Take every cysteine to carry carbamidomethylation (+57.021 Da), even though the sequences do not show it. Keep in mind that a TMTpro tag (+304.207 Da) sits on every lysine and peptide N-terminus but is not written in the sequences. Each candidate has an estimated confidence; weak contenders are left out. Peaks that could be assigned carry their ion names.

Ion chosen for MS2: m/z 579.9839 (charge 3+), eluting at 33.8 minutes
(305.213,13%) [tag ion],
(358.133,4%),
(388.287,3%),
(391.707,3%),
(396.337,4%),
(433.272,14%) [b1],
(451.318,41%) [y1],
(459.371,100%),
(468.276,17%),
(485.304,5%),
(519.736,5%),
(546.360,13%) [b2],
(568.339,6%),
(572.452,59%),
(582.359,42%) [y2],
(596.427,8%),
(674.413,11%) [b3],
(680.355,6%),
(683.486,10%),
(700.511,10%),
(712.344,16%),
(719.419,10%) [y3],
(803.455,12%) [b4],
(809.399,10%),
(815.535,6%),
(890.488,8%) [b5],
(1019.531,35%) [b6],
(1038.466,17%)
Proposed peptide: QIQESEHMK
Conf.: very high, 99%
Other candidates: none
PTMs: only the fixed ones
Protein match: Myosin light chain kinase, smooth muscle (MYLK, Q15746)
Taxon: Homo sapiens
Residues whose order the peaks leave open: none

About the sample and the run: The sample was sourced from Homo sapiens. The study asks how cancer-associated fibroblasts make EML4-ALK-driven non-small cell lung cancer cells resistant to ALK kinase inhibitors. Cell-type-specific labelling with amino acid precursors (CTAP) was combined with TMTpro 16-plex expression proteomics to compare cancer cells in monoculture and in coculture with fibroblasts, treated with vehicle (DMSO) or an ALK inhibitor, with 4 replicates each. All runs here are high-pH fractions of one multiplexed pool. Urea lysis, reduction/alkylation, Lys-C digestion, TMTpro 16-plex labelling, pooling, high-pH reversed-phase fractionation into 24 concatenated fractions; nanoLC C18 120-min gradient, Q Exactive HF-X, top-20 DDA. Sample details: run type: fraction series; extract: whole proteome (no phospho-enrichment); tmt channels: vehicle (DMSO) or ALK inhibitor (AL1), monoculture or coculture with fibroblasts, 4 replicates each; fraction: 10.